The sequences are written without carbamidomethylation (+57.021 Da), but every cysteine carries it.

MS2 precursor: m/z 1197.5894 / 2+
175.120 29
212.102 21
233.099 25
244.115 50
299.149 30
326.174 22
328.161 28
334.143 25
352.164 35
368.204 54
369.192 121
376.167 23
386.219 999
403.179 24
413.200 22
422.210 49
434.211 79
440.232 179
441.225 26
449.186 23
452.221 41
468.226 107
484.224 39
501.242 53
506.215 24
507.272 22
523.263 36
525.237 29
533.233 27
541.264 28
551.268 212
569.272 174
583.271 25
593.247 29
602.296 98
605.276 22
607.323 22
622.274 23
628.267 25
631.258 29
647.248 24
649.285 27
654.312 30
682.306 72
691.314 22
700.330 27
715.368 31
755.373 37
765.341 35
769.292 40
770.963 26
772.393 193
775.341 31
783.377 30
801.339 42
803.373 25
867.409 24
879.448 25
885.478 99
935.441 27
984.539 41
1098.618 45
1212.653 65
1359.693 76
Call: [Gln->pyro-Glu]-QLGWTMTSFFNNVIGITDPNR
Match confidence: very strong
Lower-ranked matches: none in contention
Molecular formula: C108H160N28O32S
Calculated monoisotopic mass: 2393.1474 Da
Error: +7.0 ppm
Bonds covered: 12 of 20
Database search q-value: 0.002
Protein match: Ependymin-2-like (LOC115590600, A0A671U283)
Taxon: Sparus aurata
Observed mass: 2393.164 Da
Fragment matches: 175.120 y1, 212.102 internal PN, 328.161 internal NNV, 334.143 internal TMT, 368.204 y3-H2O, 369.192 y3-NH3, 386.219 y3, 440.232 a4, 468.226 b4, 484.224 y4-NH3, 501.242 y4, 551.268 b5-H2O, 569.272 b5, 602.296 y5, 682.306 b6-H2O, 715.368 y6, 755.373 y7-NH3, 772.393 y7, 885.478 y8, 984.539 y9, 1212.653 y11, 1359.693 y12

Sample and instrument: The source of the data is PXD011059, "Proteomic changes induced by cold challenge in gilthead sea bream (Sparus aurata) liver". This sample is of Sparus aurata origin. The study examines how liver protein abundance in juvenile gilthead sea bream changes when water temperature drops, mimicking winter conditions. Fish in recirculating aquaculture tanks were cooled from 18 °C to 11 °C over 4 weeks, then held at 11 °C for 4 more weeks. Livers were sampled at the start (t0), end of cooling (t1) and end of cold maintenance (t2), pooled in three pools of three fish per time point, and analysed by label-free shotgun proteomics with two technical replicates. Recorded for this sample: material: liver (pool of three fish); time: t1 (end of 4-week cooling to 11 °C); medium: experimental feed formulation; setting: recirculating aquaculture system tanks; extract: urea/thiourea/CHAPS protein extract, filter-aided tryptic digest. Protein digestion was performed with trypsin. Instrument of acquisition: Q-Tof Ultima.